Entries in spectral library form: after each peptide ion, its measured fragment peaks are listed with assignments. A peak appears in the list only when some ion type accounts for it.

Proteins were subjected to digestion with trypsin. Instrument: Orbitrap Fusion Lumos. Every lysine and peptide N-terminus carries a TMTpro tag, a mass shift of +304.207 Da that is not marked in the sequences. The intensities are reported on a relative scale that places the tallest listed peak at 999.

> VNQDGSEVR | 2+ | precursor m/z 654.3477
Masse 175.118, Int. 273 <y1>;
Masse 274.187, Int. 374 <y2>;
Masse 305.213, Int. 67 <intact tag>;
Masse 376.288, Int. 113 <a1>;
Masse 403.229, Int. 48 <y3>;
Masse 404.282, Int. 253 <b1>;
Masse 518.325, Int. 89 <b2>;
Masse 547.282, Int. 999 <y5>;
Masse 645.279, Int. 64 <y6-NH3>;
Masse 645.835, Int. 100 <p-NH3++>;
Masse 646.385, Int. 83 <b3>;
Masse 662.309, Int. 57 <y6>;
Masse 761.413, Int. 266 <b4>;
Masse 818.428, Int. 56 <b5>;
Masse 904.409, Int. 130 <y8>;
Masse 905.468, Int. 65 <b6>;
Masse 1034.505, Int. 225 <b7>
Match confidence: 0.99

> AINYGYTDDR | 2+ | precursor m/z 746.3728
Masse 136.075, Int. 95 <Y immonium>;
Masse 175.119, Int. 481 <y1>;
Masse 272.134, Int. 17 <y2-H2O>;
Masse 273.119, Int. 89 <y2-NH3>;
Masse 278.113, Int. 30 <internal NY>;
Masse 290.145, Int. 999 <y2>;
Masse 305.214, Int. 69 <intact tag>;
Masse 332.108, Int. 20 <internal TDD>;
Masse 348.256, Int. 108 <a1>;
Masse 376.251, Int. 362 <b1>;
Masse 387.161, Int. 21 <y3-H2O>;
Masse 388.145, Int. 33 <y3-NH3>;
Masse 405.173, Int. 62 <y3>;
Masse 461.341, Int. 36 <a2>;
Masse 489.193, Int. 50 <y4-NH3>;
Masse 489.335, Int. 171 <b2>;
Masse 506.219, Int. 34 <y4>;
Masse 575.382, Int. 27 <a3>;
Masse 603.378, Int. 261 <b3>;
Masse 652.255, Int. 21 <y5-NH3>;
Masse 669.282, Int. 30 <y5>;
Masse 709.279, Int. 22 <y6-NH3>;
Masse 726.303, Int. 120 <y6>;
Masse 737.368, Int. 47 <p-H2O++>;
Masse 737.861, Int. 53 <p-NH3++>;
Masse 738.442, Int. 46 <a4>;
Masse 766.443, Int. 116 <b4>;
Masse 823.462, Int. 208 <b5>;
Masse 872.340, Int. 19 <y7-NH3>;
Masse 889.367, Int. 107 <y7>;
Masse 958.526, Int. 49 <a6>;
Masse 986.385, Int. 68 <y8-NH3>;
Masse 986.526, Int. 101 <b6>;
Masse 1003.409, Int. 139 <y8>;
Masse 1087.573, Int. 41 <b7>;
Masse 1116.494, Int. 173 <y9>;
Masse 1185.571, Int. 22 <b8-NH3>;
Masse 1202.599, Int. 192 <b8>
Match confidence: 0.99

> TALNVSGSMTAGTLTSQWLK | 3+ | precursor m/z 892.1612
Masse 215.138, Int. 67 <internal TL>;
Masse 331.161, Int. 42 <internal VSGS>;
Masse 373.206, Int. 44 <internal GTLT>;
Masse 451.318, Int. 999 <y1>;
Masse 477.298, Int. 136 <b2>;
Masse 564.402, Int. 796 <y2>;
Masse 590.378, Int. 243 <b3>;
Masse 704.423, Int. 619 <b4>;
Masse 750.481, Int. 462 <y3>;
Masse 803.491, Int. 509 <b5>;
Masse 861.511, Int. 112 <y4-NH3>;
Masse 878.538, Int. 145 <y4>;
Masse 890.523, Int. 274 <b6>;
Masse 929.540, Int. 48 <b7-H2O>;
Masse 947.546, Int. 215 <b7>;
Masse 965.572, Int. 212 <y5>;
Masse 1016.573, Int. 214 <b8-H2O>;
Masse 1034.573, Int. 262 <b8>;
Masse 1066.616, Int. 299 <y6>;
Masse 1147.612, Int. 62 <b9-H2O>;
Masse 1165.614, Int. 216 <b9>;
Masse 1179.696, Int. 75 <y7>;
Masse 1266.664, Int. 127 <b10>;
Masse 1319.687, Int. 70 <b11-H2O>;
Masse 1337.734, Int. 125 <p++>;
Masse 1394.720, Int. 44 <b12>
Match confidence: 0.99

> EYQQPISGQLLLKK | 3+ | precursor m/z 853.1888
Masse 305.213, Int. 309 <intact tag>;
Masse 406.262, Int. 157 <a1>;
Masse 434.256, Int. 650 <b1>;
Masse 451.320, Int. 999 <y1>;
Masse 483.254, Int. 209 <internal PISGQ>;
Masse 555.396, Int. 187 <y4++>;
Masse 597.316, Int. 493 <b2>;
Masse 611.941, Int. 242 <y5++>;
Masse 747.993, Int. 361 <y8++>;
Masse 847.513, Int. 335 <p-NH3+++>;
Masse 883.618, Int. 464 <y2>;
Masse 996.698, Int. 440 <y3>;
Masse 1054.120, Int. 355 <b13++>;
Masse 1063.568, Int. 313 <b6>;
Masse 1109.788, Int. 371 <y4>;
Masse 1222.875, Int. 197 <y5>;
Masse 1494.982, Int. 377 <y8>;
Masse 1561.847, Int. 181 <b11>;
Masse 1705.094, Int. 333 <y10>
Match confidence: 0.99